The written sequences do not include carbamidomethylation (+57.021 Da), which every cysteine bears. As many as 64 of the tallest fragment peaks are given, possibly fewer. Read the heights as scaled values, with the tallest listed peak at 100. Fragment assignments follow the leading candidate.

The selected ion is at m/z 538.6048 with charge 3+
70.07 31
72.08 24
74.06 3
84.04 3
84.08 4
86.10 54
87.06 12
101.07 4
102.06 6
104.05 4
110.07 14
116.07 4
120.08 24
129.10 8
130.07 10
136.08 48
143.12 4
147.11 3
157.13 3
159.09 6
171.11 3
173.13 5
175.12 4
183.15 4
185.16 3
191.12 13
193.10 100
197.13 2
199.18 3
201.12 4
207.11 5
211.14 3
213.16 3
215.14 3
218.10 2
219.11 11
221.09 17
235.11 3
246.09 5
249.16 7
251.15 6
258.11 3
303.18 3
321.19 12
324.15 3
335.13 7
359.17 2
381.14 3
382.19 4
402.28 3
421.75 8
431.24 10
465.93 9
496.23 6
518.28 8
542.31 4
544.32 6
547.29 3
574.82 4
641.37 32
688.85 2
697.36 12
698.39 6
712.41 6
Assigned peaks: y1 (175.12) | y2 (303.18) | y3 (431.24) | y4 (544.32) | y5 (641.37) | y5²⁺ (321.19) | y6 (712.41) | y8²⁺ (518.28) | y9²⁺ (574.82) | y11²⁺ (697.36) | b2 (221.09) | b3 (335.13) | y11-NH3²⁺ (688.85) | a2 (193.10) | int(PL-CO) (183.15) | int(PL) (211.14) | int(NM-CO) (218.10) | int(NM) (246.09) | int(LH) (251.15) | int(HW) (324.15) | int(NML) (359.17) | int(MLH) (382.19) | int(NMLH) (496.23) | P immonium (70.07) | Q-NH3 immonium (84.04) | L/I immonium (86.10) | N immonium (87.06) | Q immonium (101.07) | M immonium (104.05) | H immonium (110.07) | Y immonium (136.08) | W immonium (159.09)
Best candidate: GYNMLHWAPLQQR, 99%
PTMs: none | Elemental formula: C73H108N22O18S | Calculated monoisotopic mass: 1612.7933 Da | Matched intensity: 69% | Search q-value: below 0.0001 | Protein match: Glycogen debranching enzyme (CNAG_04879, J9VS96) | Organism: Cryptococcus neoformans | Order taken from the database: G1-Y2, H6-W7

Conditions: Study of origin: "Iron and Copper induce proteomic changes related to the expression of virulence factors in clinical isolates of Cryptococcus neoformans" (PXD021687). Sample organism: Cryptococcus neoformans VNI. Sample conditions: strain: clinical isolate 2807 (VNI); material: cytoplasmic protein extract of yeast cells; medium: minimal medium. Enzyme used for proteolysis: trypsin. The measurements were made on Q Exactive HF.